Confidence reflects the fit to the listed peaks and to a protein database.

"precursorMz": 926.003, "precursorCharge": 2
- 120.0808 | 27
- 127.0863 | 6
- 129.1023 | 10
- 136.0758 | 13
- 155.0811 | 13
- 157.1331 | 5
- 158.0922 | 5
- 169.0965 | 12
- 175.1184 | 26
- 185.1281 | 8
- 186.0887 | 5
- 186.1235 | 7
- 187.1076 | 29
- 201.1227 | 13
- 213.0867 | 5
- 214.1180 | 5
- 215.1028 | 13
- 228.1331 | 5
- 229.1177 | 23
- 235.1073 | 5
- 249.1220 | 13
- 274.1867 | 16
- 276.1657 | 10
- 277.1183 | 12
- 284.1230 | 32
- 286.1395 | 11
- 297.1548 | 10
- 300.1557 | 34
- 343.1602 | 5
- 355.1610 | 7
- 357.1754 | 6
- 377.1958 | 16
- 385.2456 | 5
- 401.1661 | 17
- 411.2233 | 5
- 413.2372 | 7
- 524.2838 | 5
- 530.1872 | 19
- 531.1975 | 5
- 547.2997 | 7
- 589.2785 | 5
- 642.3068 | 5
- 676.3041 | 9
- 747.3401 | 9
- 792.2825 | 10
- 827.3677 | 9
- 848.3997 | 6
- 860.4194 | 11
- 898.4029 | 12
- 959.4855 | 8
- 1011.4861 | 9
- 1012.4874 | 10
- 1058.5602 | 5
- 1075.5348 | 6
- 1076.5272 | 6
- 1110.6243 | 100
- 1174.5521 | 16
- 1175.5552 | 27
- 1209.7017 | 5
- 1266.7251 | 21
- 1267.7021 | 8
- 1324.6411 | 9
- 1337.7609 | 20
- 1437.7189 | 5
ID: N[Deamidated]VADIAGVPAQINIAEVR (probable)
PTMs: deamidation on N1
Chemical formula: C80H135N23O27
Monoisotopic mass: 1849.9898 Da
Intensity explained: 42%
Backbone bonds with an ion: 9 of 17
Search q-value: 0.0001
Taxon: Proteus mirabilis
Precursor neutral mass: 1849.991 Da
Order not fixed by the main ion series: N1-V2, P9-E16
Ions assigned: 158.09 -> y1-NH3+; 175.12 -> y1+; 187.11 -> a2+; 215.10 -> b2+; 228.13 -> internal-AGV; 274.19 -> y2+; 286.14 -> b3+; 297.15 -> internal-PAQ; 300.16 -> internal-ADI; 357.18 -> internal-DIAG; 401.17 -> b4+; 413.24 -> internal-IAEV; 524.28 -> internal-PAQIN; 547.30 -> y10-NH3++; 642.31 -> b7+; 1110.62 -> y10+; 1209.70 -> y11+; 1266.73 -> y12+; 1337.76 -> y13+

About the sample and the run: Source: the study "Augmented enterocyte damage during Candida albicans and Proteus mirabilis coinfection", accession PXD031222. Organisms in this study: Candida albicans and Proteus mirabilis HI4320. Pellets were bead-beaten in SDS lysis buffer; supernatants were concentrated on C4 SPE. Proteins were reduced, alkylated, acetone-precipitated and digested with trypsin/LysC. Nano-LC on a 50 cm C18 column, positive ESI, Q Exactive HF data-dependent Top15 HCD, label-free. Conditions of this sample: strain: HI4320; medium: KBM cell culture medium; treatment: none (unconditioned medium); time: 5 h. Digestion of the proteins employed trypsin. The mass spectrometer used for acquisition was Q Exactive HF.